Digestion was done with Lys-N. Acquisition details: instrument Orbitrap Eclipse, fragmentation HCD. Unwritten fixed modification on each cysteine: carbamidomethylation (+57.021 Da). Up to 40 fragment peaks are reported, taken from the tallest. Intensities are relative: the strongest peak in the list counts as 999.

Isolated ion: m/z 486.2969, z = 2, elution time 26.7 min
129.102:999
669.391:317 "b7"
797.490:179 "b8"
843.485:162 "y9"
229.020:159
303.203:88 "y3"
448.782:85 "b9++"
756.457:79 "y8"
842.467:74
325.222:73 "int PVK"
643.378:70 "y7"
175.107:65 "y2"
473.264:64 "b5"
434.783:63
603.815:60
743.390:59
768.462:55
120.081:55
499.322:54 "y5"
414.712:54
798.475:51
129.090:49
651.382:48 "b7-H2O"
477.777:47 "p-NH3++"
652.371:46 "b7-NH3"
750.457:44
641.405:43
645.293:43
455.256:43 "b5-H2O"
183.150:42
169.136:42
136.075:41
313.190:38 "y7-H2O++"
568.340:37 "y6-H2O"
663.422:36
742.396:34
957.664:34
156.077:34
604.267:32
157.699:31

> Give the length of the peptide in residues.
Number of residues: 10.

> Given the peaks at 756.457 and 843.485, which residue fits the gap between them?
The residue matching the gap of 87.028 is serine (S), residue mass 87.032.

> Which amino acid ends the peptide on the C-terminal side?
Glycine, G.

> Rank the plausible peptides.
KSIGSPVKVG
Assignment confidence: firm, 99%

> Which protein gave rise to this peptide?
Protein disulfide-isomerase TMX3 (TMX3, Q96JJ7), residues 71 to 80.

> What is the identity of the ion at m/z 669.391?
m/z 669.391 = b7; the first 7 residues (KSIGSPV), charge 1+.

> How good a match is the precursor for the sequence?
Theory gives m/z 486.2978; the error is then -1.9 ppm.

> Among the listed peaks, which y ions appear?
y2, y3, y5, y7, y8 and y9.